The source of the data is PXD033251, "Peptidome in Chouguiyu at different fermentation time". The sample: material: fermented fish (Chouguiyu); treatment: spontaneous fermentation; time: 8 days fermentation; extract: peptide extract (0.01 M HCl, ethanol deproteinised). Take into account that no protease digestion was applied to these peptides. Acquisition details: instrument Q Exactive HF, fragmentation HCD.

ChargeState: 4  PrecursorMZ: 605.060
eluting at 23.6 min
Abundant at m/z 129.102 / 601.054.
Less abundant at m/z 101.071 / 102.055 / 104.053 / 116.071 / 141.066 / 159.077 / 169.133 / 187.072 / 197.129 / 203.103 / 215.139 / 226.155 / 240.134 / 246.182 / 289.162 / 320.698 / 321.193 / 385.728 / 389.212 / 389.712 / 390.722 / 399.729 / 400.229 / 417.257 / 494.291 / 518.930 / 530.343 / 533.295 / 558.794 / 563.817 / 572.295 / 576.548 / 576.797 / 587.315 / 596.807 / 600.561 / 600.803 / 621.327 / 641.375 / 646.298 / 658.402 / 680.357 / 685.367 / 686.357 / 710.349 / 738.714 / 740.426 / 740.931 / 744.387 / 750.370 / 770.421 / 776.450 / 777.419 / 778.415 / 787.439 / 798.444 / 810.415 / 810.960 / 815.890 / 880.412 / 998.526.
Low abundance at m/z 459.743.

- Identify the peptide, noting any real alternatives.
  #1 GEVDRKLAEKDEEMEQIKRN | 99%

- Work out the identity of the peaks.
  101.07: immonium Q; 102.06: immonium E; 104.05: immonium M; 159.08: a2; 187.07: b2; 289.16: y2; 321.19: y5-17^2; 390.72: b7-18^2; 399.73: b7^2; 400.23: y3-17; 417.26: y3; 459.74: y7^2; 530.34: y4; 563.82: b10^2; 600.56: prec-18^4; 600.80: prec-17^4; 601.05: prec-17^4 13C; 621.33: b11^2; 641.38: y5-17; 646.30: y10^2; 658.40: y5; 685.37: b6; 710.35: y11^2; 744.39: y18^3; 750.37: b13^2; 770.42: y6-17; 787.44: y6; 798.44: b7; 815.89: b14^2; 880.41: b15^2; 998.53: b9

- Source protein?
  Fast skeletal muscle myosin heavy chain isoform 2 (G0YU49), residues 1573 to 1592 (other genes whose proteins hold it: 3).

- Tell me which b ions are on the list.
  b2, b6, b7, b9, b10, b11, b13, b14 and b15.

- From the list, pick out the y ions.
  y2, y3, y4, y5, y6, y7, y10, y11 and y18.